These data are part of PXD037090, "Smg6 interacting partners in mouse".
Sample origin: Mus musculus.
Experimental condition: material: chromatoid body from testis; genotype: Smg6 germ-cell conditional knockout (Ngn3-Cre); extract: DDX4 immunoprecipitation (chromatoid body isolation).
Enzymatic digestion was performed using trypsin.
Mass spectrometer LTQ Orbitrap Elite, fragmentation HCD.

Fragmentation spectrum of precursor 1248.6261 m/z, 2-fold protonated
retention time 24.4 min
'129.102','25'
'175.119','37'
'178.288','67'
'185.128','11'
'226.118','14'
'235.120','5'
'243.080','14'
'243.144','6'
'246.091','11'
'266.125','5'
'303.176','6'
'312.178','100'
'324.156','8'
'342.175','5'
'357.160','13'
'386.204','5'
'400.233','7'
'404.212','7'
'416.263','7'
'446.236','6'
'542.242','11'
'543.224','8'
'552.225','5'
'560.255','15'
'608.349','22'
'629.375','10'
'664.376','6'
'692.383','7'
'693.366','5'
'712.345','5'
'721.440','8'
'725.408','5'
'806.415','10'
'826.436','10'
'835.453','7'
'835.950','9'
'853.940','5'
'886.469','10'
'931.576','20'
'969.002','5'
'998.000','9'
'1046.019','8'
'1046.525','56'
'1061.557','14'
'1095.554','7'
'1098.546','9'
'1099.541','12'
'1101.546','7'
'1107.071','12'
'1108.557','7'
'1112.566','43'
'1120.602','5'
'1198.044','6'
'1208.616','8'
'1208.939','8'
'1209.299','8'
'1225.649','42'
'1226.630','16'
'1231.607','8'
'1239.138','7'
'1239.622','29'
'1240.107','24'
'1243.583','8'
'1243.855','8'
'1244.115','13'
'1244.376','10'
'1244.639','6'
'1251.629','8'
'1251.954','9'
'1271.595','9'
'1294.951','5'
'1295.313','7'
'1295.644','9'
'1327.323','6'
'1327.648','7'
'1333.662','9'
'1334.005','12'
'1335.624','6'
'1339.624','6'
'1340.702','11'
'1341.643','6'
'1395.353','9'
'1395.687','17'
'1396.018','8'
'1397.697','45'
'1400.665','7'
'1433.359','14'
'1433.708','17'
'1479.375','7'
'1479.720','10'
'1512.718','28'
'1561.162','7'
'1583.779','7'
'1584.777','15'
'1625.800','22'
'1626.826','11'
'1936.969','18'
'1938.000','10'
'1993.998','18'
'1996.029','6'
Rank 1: (+42.01)-SMNKGPTLLDGDLPEQENVLQR
Conf.: 99%
Could also be: none
Modifications: acetylation on the N-terminus | Cleavages seen: 14 of 21 | Taxon: Mus musculus | Precursor neutral mass: 2495.238 Da | Residues whose order the peaks leave open: S1-N3, P6-L8, P14-E15, Q16-E17, N18-V19
Fragment matches: y1 175.119, b2-18 243.080, y2 303.176, y3 416.263, b5-18 542.242, b5-17 543.224, b5 560.255, y5 629.375, y7 886.469, y17(2+) 969.002, y19(2+) 1061.557, y9-17 1095.554, b10 1099.541, y9 1112.566, y10-17 1208.616, y10 1225.649, precursor-18(2+) 1239.622, precursor-17(2+) 1240.107, b12 1271.595, y11 1340.702, y12 1397.697, y13 1512.718, y14 1625.800, y17 1936.969, y18 1993.998